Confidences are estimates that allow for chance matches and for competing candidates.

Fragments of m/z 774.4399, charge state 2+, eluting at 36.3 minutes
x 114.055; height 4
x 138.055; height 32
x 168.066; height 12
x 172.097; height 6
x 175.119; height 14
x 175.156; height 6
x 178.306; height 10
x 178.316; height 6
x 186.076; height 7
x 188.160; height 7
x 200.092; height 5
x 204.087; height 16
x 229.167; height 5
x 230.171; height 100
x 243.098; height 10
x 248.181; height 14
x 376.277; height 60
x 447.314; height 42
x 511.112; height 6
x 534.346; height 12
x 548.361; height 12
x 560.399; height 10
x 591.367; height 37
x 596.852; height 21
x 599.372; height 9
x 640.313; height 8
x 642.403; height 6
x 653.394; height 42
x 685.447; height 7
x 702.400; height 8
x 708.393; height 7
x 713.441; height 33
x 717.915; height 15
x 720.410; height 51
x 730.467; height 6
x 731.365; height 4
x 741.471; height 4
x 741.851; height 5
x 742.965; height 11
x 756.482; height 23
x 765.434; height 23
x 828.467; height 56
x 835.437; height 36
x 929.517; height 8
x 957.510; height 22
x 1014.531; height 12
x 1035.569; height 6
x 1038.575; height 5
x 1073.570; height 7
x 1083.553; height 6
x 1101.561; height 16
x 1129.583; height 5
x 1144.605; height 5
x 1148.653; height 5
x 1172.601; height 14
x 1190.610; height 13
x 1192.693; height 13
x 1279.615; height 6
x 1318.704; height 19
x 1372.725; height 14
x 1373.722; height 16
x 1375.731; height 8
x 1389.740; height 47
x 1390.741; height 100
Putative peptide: (ac)-AEIK(tmt)DEGSAK(tmt)
Est. probability: 99%
Precursor mass error: +2.9 ppm
Intensity explained: 57%
Backbone bonds with an ion: 9 of 9
Protein match: Soluble inorganic pyrophosphatase 2 (PPA2, P21216)
Measured neutral mass: 1546.865 Da
Stretches of unproven order: none
Fragment annotation: 230.171 = tag ion, 376.277 = y1, 828.467 = b5, 720.410 = y5, 447.314 = y2, 653.394 = y8++, 591.367 = y4, 835.437 = y6, 713.441 = b4, 765.434 = precursor-H2O++, 957.510 = b6, 596.852 = y7++, 1101.561 = b8, 717.915 = y9++, 1172.601 = b9, 1192.693 = y7, 534.346 = y3, 1014.531 = b7, 243.098 = b2, 702.400 = y5-H2O, 929.517 = a6, 685.447 = a4, 1073.570 = a8, 1083.553 = b8-H2O, 1144.605 = a9, 114.055 = b1

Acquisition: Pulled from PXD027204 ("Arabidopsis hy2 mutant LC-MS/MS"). Sample origin: Arabidopsis thaliana. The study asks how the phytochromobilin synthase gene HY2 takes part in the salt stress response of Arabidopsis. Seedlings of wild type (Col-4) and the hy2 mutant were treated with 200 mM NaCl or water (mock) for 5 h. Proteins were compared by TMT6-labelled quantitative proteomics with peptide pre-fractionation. Digestion: trypsin. The instrument in this experiment was Orbitrap Fusion Lumos; ions were fragmented by HCD.